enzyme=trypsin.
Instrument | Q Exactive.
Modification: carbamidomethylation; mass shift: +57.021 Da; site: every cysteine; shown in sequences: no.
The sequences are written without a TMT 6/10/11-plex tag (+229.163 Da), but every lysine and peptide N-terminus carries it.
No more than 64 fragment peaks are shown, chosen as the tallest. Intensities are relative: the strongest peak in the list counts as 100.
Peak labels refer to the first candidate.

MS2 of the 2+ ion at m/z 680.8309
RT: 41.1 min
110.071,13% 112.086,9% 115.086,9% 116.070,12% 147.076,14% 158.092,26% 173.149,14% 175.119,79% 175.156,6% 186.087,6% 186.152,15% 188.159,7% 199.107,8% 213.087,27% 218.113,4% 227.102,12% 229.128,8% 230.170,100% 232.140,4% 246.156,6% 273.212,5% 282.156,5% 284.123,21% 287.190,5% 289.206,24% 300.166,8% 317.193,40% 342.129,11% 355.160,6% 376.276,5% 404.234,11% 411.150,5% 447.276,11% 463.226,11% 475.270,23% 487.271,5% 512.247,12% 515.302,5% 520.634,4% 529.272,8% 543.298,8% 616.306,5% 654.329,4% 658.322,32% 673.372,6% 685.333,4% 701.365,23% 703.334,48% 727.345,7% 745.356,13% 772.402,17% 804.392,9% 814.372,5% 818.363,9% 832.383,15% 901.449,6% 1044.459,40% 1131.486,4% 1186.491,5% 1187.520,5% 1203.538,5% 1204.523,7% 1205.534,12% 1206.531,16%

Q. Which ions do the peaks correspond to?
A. y1 +R 175.119; y2 +A 246.156; y3 +A 317.193; y5 +PD 529.272; y6 +S 616.306; y7 +S 703.334; y8 +D 818.363; b3 +SPE 543.298; b4 +D 658.322; b5 +S 745.356; b6 +S 832.383; b8 +PD 1044.459; y1-NH3 158.092; y2-NH3 229.128; y3-NH3 300.166; y5-NH3 512.247; b5-H2O 727.345; b6-H2O 814.372; a1 289.206; a3 515.302; a6 804.392; internal-PE-CO 199.107; internal-PD 213.087; internal-PE 227.102; internal-PDA 284.123; internal-PED 342.129; internal-PDAA 355.160; immonium R-NH3 112.086; cleaved tag 230.170

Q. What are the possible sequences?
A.
- SPEDSSPDAAR	0.99

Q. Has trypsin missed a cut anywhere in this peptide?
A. There are none.